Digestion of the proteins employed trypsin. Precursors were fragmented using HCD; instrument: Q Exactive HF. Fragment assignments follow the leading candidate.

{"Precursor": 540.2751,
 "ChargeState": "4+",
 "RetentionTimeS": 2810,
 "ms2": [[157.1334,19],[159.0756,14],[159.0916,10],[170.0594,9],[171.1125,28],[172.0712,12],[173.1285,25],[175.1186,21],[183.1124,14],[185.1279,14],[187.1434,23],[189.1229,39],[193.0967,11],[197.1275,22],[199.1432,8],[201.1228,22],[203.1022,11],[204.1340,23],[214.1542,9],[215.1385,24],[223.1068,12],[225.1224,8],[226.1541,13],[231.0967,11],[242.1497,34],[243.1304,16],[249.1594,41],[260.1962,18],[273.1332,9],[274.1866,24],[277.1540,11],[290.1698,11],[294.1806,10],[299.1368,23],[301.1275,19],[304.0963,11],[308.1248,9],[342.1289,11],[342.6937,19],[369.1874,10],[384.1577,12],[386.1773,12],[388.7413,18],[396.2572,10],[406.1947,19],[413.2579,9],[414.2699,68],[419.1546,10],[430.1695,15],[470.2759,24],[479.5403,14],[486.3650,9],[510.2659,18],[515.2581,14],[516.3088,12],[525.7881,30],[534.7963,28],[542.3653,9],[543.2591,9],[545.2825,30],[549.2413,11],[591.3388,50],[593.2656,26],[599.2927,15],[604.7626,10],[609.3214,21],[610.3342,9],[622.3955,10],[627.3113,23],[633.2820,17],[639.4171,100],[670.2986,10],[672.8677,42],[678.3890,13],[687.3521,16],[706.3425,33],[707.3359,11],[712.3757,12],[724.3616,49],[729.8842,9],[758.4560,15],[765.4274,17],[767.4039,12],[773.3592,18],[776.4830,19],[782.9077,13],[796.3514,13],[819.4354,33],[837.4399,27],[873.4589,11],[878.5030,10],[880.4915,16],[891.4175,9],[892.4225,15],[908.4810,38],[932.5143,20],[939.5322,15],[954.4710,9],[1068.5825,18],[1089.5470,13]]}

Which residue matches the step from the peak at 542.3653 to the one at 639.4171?
Gap: 97.0518 | Match: proline (P) | Residue mass: 97.0528

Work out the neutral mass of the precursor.
(m/z − 1.00728) × 4 = 2157.071 Da.

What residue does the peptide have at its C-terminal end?
Lysine, symbol K.

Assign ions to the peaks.
204.1340,y2
414.2699,y4
542.3653,y5
639.4171,y6
776.4830,y7
388.7413,y7++
939.5322,y8
470.2759,y8++
1068.5825,y9
534.7963,y9++
591.3388,y10++
672.8677,y11++
782.9077,y13++
215.1385,b2
396.2572,y4-H2O
622.3955,y6-NH3
525.7881,y9-H2O++
197.1275,b2-H2O
633.2820,b6-H2O
796.3514,b7-H2O
187.1434,a2
308.1248,int(SYG)
384.1577,int(YGY)
406.1947,int(YIE)
430.1695,int(EYH)
543.2591,int(IEYH)

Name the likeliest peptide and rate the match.
LTESYGYYIEYHPKPLGK
Certainty: 99%
Other candidates: n/a

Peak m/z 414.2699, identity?
Ion: y4. m/z: 414.2699. Corresponds to the last 4 residues (PLGK), charge 1+.

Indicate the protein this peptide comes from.
glutamine synthetase (SAMN05192545_2334, A0ABY0UMP6, Maribacter dokdonensis), residues 203 to 220; the same sequence is also encoded elsewhere (other genes: 3).

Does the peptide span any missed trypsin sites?
Zero missed sites.

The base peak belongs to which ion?
Ion: y6. m/z: 639.4171. Corresponds to the last 6 residues (PKPLGK), charge 1+.